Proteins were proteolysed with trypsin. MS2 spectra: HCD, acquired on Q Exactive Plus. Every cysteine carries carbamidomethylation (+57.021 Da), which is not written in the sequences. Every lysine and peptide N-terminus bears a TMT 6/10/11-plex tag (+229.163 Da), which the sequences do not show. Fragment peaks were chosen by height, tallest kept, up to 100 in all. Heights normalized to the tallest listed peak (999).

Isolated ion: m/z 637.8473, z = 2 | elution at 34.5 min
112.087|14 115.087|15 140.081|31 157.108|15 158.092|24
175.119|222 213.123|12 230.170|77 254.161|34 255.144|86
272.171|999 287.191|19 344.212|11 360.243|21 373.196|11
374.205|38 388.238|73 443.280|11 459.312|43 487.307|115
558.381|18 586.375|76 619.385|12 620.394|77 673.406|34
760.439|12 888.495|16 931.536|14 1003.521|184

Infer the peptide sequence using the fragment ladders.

The precursor at m/z 637.8473 with charge 2+ has a neutral mass of 1273.680 Da.

The b series goes from the N-terminus, and its starting value is a proton (1.007):
b1 287.191: +286.184 = G with the terminal +229.16
b2 388.238: +101.047 = T
b3 487.307: +99.069 = V
b4 586.375: +99.068 = V
b5 673.406: +87.031 = S
b6 760.439: +87.033 = S
b7 888.495: +128.056 = Q
b8 1003.521: +115.026 = D
MH+ less water exceeds the last b ion by 253.16, corresponding to tentatively P + R, order unknown

The steps fix GTVVSSQD[253.16 Da], where a mass stands for residues that they leave open.

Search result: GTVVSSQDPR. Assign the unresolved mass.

253.16: PR, 253.154 by calculation
Total: 1273.683 Da calculated, 1273.680 Da from the precursor.

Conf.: 0.99
Peak assignments: {"272.17": "y2", "175.12": "y1", "1003.52": "b8", "487.31": "b3", "255.14": "y2-NH3", "230.17": "intact tag", "586.38": "b4", "388.24": "b2", "459.31": "a3", "673.41": "b5", "254.16": "y2-H2O", "158.09": "y1-NH3", "360.24": "a2", "287.19": "b1", "558.38": "a4", "888.50": "b7", "157.11": "y1-H2O", "112.09": "immonium R-NH3", "760.44": "b6"}